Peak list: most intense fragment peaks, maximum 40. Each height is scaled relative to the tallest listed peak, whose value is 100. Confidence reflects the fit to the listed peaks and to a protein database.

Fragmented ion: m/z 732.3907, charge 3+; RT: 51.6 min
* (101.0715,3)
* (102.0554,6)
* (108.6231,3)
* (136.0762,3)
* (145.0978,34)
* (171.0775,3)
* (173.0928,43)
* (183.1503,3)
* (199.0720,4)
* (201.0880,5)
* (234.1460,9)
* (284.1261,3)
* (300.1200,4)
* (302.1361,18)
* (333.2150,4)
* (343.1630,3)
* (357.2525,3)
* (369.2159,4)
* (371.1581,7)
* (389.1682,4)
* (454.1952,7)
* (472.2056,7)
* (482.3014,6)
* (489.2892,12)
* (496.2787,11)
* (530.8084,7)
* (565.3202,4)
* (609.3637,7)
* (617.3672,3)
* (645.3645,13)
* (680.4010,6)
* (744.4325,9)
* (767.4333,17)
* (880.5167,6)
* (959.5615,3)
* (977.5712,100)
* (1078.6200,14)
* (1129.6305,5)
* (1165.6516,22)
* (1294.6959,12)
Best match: QSTRPYPVNVEAVYYAPLK, probability 30%
Ion assignments:
a1 101.07
imm(E) 102.06
imm(Y) 136.08
b2-NH3 199.07
b3-NH3 300.12
y3 357.25

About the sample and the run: Sample origin: Saccharomyces cerevisiae. Proteolysis was carried out with trypsin. Fragment ions were generated by HCD.